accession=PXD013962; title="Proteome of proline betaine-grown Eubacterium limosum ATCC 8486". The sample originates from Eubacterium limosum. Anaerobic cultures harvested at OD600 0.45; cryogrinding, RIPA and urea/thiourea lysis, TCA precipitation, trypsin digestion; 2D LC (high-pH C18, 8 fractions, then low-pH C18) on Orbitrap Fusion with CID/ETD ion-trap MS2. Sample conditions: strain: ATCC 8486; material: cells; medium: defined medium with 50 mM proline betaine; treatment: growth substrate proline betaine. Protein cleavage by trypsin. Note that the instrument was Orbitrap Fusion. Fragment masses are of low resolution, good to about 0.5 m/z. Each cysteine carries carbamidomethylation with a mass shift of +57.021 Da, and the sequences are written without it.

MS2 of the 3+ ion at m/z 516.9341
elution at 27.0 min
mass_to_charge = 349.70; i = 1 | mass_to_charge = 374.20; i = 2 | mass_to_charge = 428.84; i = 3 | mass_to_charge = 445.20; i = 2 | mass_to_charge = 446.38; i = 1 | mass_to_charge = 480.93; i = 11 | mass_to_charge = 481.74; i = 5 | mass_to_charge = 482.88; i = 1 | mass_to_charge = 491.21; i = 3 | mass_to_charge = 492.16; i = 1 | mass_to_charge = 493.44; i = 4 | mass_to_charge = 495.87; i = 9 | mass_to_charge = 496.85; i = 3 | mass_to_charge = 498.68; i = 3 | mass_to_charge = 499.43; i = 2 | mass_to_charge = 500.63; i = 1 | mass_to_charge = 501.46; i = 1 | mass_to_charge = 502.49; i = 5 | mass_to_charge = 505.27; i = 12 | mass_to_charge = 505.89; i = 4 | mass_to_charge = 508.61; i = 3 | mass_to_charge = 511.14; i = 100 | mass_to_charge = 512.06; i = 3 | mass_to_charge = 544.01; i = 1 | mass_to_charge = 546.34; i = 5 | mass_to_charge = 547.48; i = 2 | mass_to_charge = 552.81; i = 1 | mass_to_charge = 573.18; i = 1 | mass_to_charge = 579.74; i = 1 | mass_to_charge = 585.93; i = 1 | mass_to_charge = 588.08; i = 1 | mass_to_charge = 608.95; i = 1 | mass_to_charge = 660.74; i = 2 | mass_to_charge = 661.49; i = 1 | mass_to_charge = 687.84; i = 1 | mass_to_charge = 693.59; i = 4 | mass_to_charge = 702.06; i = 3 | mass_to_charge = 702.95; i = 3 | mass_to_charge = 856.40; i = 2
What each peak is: 445.20 y_5, 546.34 y_6, 428.84 b_7^2, 511.14 parent-H2O^3, 547.48 y_6 iso1
Best hit: KVYFCGTFTAGGLK
Conf.: 99%
Mods: only the fixed ones
Molecular formula: C72H109N17O19S
Share of listed intensity explained: 53%
Cleavages seen: 3 of 13
Neutral mass: 1547.780 Da